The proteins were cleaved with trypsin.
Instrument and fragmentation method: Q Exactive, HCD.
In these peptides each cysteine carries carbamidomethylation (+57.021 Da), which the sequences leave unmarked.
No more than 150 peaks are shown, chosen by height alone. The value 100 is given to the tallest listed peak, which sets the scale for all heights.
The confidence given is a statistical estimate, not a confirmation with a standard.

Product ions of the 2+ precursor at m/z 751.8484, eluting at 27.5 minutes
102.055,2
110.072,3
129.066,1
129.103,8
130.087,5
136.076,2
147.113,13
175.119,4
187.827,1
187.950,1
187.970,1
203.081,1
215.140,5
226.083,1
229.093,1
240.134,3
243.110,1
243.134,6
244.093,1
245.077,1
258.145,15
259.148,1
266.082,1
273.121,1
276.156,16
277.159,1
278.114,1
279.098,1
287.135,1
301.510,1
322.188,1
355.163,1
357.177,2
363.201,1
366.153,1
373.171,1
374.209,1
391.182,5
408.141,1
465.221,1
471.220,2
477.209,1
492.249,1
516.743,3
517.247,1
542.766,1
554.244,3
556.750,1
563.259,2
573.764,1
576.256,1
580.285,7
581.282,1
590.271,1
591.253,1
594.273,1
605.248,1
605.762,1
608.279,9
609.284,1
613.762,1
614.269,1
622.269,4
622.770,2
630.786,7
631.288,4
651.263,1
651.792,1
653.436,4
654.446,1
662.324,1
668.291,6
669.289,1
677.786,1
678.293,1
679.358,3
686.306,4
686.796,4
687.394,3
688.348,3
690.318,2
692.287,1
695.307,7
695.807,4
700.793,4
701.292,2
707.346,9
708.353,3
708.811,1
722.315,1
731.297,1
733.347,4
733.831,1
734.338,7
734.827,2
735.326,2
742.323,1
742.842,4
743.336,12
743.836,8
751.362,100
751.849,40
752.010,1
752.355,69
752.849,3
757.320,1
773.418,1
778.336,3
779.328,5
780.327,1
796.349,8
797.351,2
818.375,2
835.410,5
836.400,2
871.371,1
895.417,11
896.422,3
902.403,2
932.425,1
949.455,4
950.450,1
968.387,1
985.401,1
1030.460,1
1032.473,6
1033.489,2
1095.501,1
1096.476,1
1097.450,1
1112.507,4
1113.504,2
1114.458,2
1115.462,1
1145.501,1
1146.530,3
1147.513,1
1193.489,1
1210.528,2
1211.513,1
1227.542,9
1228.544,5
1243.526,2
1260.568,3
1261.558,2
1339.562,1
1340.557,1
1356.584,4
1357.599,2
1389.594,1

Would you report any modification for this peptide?
No, none to report.

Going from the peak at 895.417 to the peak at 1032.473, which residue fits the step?
The match is histidine (H): gap 137.056, residue mass 137.059.

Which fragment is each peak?
147.113 (y1+), 276.156 (y2+), 391.182 (y3+), 554.244 (y4+), 668.291 (y5+), 796.349 (y6+), 895.417 (y7+), 1032.473 (y8+), 516.743 (y8++), 1146.530 (y9+), 573.764 (y9++), 1260.568 (y10+), 630.786 (y10++), 1389.594 (y11+), 695.307 (y11++), 243.134 (b2+), 357.177 (b3+), 471.220 (b4+), 608.279 (b5+), 707.346 (b6+), 835.410 (b7+), 949.455 (b8+), 1112.507 (b9+), 1227.542 (b10+), 614.269 (b10++), 1356.584 (b11+), 129.103 (y1-H2O+), 130.087 (y1-NH3+), 258.145 (y2-H2O+), 373.171 (y3-H2O+), 651.263 (y5-NH3+), 778.336 (y6-H2O+), 779.328 (y6-NH3+), 1243.526 (y10-NH3+), 622.269 (y10-NH3++), 686.306 (y11-H2O++), 686.796 (y11-NH3++), 590.271 (b5-H2O+), 591.253 (b5-NH3+), 690.318 (b6-NH3+), 818.375 (b7-NH3+), 932.425 (b8-NH3+), 605.762 (b10-NH3++), 1339.562 (b11-NH3+), 215.140 (a2+), 580.285 (a5+), 679.358 (a6+), 742.842 (precursor-H2O++), 743.336 (precursor-NH3++), 751.849 (precursor++), 226.083 (internal EN-H2O), 229.093 (internal NN), 243.110 (internal QN), 244.093 (internal EN), 245.077 (internal DE), 278.114 (internal NY), 279.098 (internal YD), 366.153 (internal NNH), 408.141 (internal YDE), 465.221 (internal NNHV), 102.055 (E immonium), 110.072 (H immonium), 136.076 (Y immonium), 259.148 (y2-H2O+ isotope), 277.159 (y2+ isotope), 517.247 (y8++ isotope), 609.284 (b5+ isotope), 622.770 (y10-NH3++ isotope), 631.288 (y10++ isotope), 669.289 (y5+ isotope), 695.807 (y11++ isotope), 708.353 (b6+ isotope), 743.836 (precursor-NH3++ isotope), 752.355 (precursor++ isotope), 780.327 (y6-NH3+ isotope), 797.351 (y6+ isotope), 896.422 (y7+ isotope), 950.450 (b8+ isotope), 1113.504 (b9+ isotope), 1228.544 (b10+ isotope), 1340.557 (b11-NH3+ isotope)

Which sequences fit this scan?
IENNHVQNYDEK, almost certain

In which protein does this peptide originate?
Eukaryotic translation initiation factor 4E binding protein 1 (EIF4EBP1, A0A8V0ZBV4, Gallus gallus), residues 92 to 103.

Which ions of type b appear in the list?
b2, b3, b4, b5, b6, b7, b8, b9, b10 and b11.